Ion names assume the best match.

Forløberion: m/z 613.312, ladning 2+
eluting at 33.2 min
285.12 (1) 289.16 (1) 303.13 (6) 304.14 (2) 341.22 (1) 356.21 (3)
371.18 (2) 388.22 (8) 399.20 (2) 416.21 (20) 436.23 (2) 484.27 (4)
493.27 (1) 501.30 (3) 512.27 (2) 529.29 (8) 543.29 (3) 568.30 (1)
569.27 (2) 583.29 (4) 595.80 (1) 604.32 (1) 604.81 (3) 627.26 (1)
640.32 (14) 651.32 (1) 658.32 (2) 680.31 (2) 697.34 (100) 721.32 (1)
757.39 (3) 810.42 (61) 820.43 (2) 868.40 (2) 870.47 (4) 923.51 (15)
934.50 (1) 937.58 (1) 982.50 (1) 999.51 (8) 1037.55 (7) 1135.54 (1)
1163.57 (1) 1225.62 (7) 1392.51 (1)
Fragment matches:
y2 +NR: 289.16
y3 +F: 436.23
y4 +F: 583.29
y5 +G: 640.32
y6 +G: 697.34
y7 +I: 810.42
y8 +L: 923.51
y9 +N: 1037.55
b3 +TSN: 303.13
b4 +L: 416.21
b5 +I: 529.29
y6-17: 680.31
b3-18: 285.12
b5-17: 512.27
b6-18: 568.30
a4: 388.22
a5: 501.30
parent-18^2+: 604.32
parent-17^2+: 604.81
parent: 1225.62
int NLI: 341.22
Proposed peptide: TSNLIGGFFNR
Confidence in the match: 0.99
Runners-up: none
Mods: none | Formula: C55H84N16O16 | Calculated monoisotopic mass: 1224.6251 Da | Share of listed intensity explained: 84% | Cleavages seen: 8 of 10 | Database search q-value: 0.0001 | Protein match: Elongation factor 1-gamma (PDIGIT_LOCUS9541, A0A9W4XWR3) | Location: 218-228 | Protein's organism: Periconia digitata | Observed mass: 1224.609 Da

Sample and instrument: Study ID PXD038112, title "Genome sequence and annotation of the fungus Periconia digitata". Biological source: Periconia digitata. Recorded for this sample: strain: Y3 (CNCM I-4278); material: mycelium. Digestion was done with trypsin. Instrument = timsTOF Pro.